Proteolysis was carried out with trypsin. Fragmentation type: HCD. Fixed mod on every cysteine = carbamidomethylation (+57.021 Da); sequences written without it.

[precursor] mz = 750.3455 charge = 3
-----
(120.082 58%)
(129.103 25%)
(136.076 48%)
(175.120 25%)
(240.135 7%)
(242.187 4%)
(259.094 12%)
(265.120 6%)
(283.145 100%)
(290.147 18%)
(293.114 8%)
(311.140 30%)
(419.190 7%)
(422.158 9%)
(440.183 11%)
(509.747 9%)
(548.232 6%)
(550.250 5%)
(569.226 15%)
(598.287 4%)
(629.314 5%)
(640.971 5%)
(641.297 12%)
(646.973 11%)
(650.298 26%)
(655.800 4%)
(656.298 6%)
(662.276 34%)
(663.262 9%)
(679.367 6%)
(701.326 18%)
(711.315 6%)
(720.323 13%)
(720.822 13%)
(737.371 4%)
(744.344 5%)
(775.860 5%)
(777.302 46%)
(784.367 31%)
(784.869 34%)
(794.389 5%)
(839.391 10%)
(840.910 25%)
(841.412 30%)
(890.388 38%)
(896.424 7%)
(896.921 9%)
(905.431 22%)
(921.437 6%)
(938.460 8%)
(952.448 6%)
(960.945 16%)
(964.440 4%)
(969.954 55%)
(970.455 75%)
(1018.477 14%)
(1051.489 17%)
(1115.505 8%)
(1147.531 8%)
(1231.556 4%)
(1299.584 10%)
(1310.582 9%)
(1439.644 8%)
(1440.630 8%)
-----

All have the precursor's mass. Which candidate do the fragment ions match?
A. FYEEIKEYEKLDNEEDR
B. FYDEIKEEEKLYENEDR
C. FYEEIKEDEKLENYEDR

A, i.e. FYEEIKEYEKLDNEEDR.

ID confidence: high, 90%
Identified fragments: 120.082 imm. F, 136.076 imm. Y, 175.120 y1, 242.187 int. IK, 259.094 int. EE, 265.120 int. YE-CO, 283.145 a2, 290.147 y2, 293.114 int. YE, 311.140 b2, 419.190 y3, 422.158 int. YEE, 440.183 b3, 509.747 y8^2, 548.232 y4, 550.250 int. KEYE, 569.226 b4, 646.973 y15^3, 655.800 y10^2, 656.298 y10^2 13C, 662.276 y5, 701.326 y16^3, 711.315 y11-H2O^2, 720.323 y11^2, 720.822 y11^2 13C, 744.344 p-H2O^3, 775.860 y12-NH3^2, 777.302 y6, 784.367 y12^2, 784.869 y12^2 13C, 794.389 b12^2, 840.910 y13^2, 841.412 y13^2 13C, 890.388 y7, 896.424 y14-H2O^2, 896.921 y14-NH3^2, 905.431 y14^2, 921.437 b7-H2O, 960.945 y15-H2O^2, 969.954 y15^2, 970.455 y15^2 13C, 1018.477 y8, 1051.489 y16^2, 1147.531 y9, 1231.556 b9, 1310.582 y10, 1439.644 y11